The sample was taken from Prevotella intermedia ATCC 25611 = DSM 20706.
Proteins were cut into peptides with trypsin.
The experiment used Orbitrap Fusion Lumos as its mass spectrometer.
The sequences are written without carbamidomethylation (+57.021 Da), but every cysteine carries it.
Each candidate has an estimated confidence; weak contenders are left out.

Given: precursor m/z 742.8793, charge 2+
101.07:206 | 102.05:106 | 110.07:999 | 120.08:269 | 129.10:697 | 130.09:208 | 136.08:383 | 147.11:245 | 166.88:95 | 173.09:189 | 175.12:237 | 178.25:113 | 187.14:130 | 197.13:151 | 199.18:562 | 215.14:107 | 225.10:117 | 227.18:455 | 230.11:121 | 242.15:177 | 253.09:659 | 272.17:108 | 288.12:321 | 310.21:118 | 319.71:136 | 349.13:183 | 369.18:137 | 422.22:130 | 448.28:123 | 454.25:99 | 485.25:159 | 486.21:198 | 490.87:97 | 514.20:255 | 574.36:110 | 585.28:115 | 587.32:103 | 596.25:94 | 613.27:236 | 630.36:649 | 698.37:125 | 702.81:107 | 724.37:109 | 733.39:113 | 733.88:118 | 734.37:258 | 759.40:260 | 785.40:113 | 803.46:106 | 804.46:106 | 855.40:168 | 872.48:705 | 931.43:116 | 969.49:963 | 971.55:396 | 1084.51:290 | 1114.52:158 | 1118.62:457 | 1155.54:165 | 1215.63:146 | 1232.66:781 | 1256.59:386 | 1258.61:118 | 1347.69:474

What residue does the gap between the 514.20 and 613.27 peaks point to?
Observed difference: 99.07. Matching residue: valine (V). Residue mass: 99.07.

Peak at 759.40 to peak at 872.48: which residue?
The spacing comes out at 113.08. That corresponds to leucine or isoleucine (L/I), residue mass 113.08.

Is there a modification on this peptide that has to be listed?
No, none.

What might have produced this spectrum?
HDNFVLEPLSSAR
Probability correct: 0.99

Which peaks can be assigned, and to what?
- 110.07: Imm-H
- 1232.66: y11
- 872.48: y8
- 253.09: b2
- 630.36: y6
- 1347.69: y12
- 1118.62: y10
- 971.55: y9
- 120.08: Imm-F
- 759.40: y7
- 734.37: precursor-NH3++
- 514.20: b4
- 175.12: y1
- 613.27: b5
- 486.21: a4
- 349.13: b3-H2O
- 855.40: b7
- 1215.63: y11-NH3
- 225.10: a2
- 585.28: a5
- 102.05: Imm-E

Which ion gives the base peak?
At m/z 110.07 the ion is Imm-H, which denotes the immonium ion of histidine.

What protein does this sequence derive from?
Acyclic terpene utilization AtuA family protein (CTM53_11660, A0A0H5B911), residues 226 to 238 (other genes whose proteins hold it: 9).

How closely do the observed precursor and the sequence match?
Calc. m/z 742.8782, error +1.4 ppm.